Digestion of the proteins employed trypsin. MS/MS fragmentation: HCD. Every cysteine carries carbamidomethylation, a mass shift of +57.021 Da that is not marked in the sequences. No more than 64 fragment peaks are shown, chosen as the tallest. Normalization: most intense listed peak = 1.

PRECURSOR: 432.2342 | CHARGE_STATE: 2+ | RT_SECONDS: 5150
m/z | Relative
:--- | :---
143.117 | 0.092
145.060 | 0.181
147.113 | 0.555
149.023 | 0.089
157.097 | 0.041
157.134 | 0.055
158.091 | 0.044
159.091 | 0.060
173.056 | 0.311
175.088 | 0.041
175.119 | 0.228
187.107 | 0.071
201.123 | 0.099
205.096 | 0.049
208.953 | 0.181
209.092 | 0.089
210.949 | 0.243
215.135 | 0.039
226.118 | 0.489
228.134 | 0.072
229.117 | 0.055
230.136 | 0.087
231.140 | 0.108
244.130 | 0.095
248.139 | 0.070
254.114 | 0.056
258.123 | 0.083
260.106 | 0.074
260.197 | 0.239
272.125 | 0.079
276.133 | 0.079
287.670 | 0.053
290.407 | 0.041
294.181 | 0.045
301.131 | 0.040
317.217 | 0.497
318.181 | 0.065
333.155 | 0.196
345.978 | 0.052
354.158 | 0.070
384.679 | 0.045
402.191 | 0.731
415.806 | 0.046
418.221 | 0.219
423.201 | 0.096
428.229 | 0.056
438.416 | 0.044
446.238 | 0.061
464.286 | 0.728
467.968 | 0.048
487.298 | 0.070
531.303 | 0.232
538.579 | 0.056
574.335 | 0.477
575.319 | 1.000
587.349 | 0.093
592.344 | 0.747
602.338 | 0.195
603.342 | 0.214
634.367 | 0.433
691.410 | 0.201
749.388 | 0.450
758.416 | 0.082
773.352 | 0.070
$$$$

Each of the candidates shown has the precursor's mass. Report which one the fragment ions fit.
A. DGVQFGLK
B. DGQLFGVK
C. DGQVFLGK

DGVQFGLK, candidate A.

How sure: very high
Matched peaks: 575.319: y5-NH3, 592.344: y5, 464.286: y4, 147.113: y1, 317.217: y3, 173.056: b2, 260.197: y2, 691.410: y6, 333.155: int QFG, 145.060: a2, 244.130: a3, 272.125: b3, 276.133: int QF, 228.134: int VQ, 248.139: int QF-CO, 318.181: int FGL, 446.238: int QFGL, 254.114: b3-H2O, 205.096: int FG, 157.097: int GV